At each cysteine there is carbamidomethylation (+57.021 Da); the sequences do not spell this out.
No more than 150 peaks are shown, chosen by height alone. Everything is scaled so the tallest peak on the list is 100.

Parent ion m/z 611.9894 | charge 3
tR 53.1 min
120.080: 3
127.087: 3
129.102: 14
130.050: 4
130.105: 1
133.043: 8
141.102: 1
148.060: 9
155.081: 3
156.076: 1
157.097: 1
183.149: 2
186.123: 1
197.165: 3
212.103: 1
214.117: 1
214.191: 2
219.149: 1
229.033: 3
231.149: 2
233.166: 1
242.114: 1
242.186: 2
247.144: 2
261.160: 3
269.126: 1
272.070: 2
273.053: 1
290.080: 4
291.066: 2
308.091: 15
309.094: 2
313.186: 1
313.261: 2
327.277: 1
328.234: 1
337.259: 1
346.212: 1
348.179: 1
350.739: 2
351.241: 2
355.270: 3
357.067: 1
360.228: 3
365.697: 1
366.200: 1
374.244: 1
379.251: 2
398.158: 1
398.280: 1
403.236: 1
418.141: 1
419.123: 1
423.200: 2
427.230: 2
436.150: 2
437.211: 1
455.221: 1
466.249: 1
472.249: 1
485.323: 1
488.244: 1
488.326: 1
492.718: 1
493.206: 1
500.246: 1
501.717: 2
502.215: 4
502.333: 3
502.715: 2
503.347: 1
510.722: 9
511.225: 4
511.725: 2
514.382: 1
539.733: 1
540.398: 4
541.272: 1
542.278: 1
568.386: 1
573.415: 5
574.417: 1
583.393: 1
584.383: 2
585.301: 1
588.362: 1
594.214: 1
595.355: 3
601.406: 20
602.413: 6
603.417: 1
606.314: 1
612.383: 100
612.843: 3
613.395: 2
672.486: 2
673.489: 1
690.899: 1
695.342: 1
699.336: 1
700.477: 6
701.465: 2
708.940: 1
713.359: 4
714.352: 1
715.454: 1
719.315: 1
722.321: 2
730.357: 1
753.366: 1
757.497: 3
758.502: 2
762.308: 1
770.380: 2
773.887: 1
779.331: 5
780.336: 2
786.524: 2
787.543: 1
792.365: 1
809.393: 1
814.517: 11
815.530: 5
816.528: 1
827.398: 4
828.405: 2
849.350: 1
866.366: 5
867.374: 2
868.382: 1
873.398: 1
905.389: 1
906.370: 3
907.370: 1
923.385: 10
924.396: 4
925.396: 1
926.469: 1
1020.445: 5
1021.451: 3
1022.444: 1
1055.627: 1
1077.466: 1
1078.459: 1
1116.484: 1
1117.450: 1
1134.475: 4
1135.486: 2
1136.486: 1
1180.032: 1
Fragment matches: 601.406 (b5) | 308.091 (y2) | 129.102 (int(VG-CO)) | 814.517 (b8) | 923.385 (y9) | 148.060 (y1) | 510.722 (y10 2+) | 133.043 (C(cam) immonium) | 602.413 (b5 13C) | 700.477 (b6) | 779.331 (y7) | 1020.445 (y10) | 866.366 (y8) | 573.415 (a5) | 511.225 (y10 2+ 13C) | 502.215 (y10-NH3 2+) | 1134.475 (y12) | 130.050 (y1-H2O) | 290.080 (y2-H2O) | 924.396 (y9 13C) | 502.333 (b4) | 155.081 (int(GP)) | 355.270 (b3) | 906.370 (y9-NH3) | 127.087 (int(GP-CO)) | 757.497 (b7) | 1021.451 (y10 13C) | 360.228 (int(IFV)) | 120.080 (F immonium) | 261.160 (int(IF)) | 427.230 (int(PGSGK)) | 501.717 (y10-H2O 2+) | 867.374 (y8 13C) | 722.321 (y6) | 584.383 (b5-NH3) | 780.336 (y7 13C) | 350.739 (b6 2+) | 242.186 (b2) | 247.144 (int(FV)) | 511.725 (y10 2+ 13C2) | 1135.486 (y12 13C) | 502.715 (y10-NH3 2+ 13C) | 379.251 (b7 2+) | 351.241 (b6 2+ 13C) | 309.094 (y2 13C) | 786.524 (a8) | 214.191 (a2) | 436.150 (y3) | 758.502 (b7 13C) | 603.417 (b5 13C2) | 233.166 (int(IF-CO)) | 327.277 (a3) | 606.314 (precursor-NH3 3+) | 1116.484 (y12-H2O) | 219.149 (int(FV-CO)) | 337.259 (b3-H2O) | 157.097 (int(VG)) | 762.308 (y7-NH3) | 925.396 (y9 13C2) | 418.141 (y3-H2O) | 1077.466 (y11) | 242.114 (int(PGS)) | 346.212 (int(FVV)) | 849.350 (y8-NH3) | 1136.486 (y12 13C2) | 574.417 (a5 13C) | 1055.627 (b11) | 214.117 (int(VGG)) | 907.370 (y9-NH3 13C) | 186.123 (int(GK)) | 212.103 (int(GGP)) | 905.389 (y9-H2O) | 1117.450 (y12-NH3) | 374.244 (int(IIF)) | 868.382 (y8 13C2) | 313.186 (int(VVGG)) | 269.126 (int(GGPG)) | 419.123 (y3-NH3) | 130.105 (int(VG-CO) 13C) | 594.214 (y5) | 583.393 (b5-H2O) | 690.899 (b15-H2O 2+) | 403.236 (int(FVVG))
ID: KIIFVVGGPGSGKGTQCE - firm, 99%
Mods: only the fixed ones
Elemental formula: C80H132N22O25S
Theoretical neutral mass: 1832.9455 Da
Cleavages seen: 15 of 17
Protein: Adenylate kinase isoenzyme 1 (AK1, P00568)
Order not fixed by the main ion series: K1-I2, G14-T15

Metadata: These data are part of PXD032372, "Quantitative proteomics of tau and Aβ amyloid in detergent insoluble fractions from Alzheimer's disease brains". The sample was prepared from Homo sapiens. Sample conditions: material: frontal cortex; clinical group: Alzheimer's disease. The peptides come from proteins digested with Lys-N. Fragmentation by HCD; spectra measured on Orbitrap Eclipse.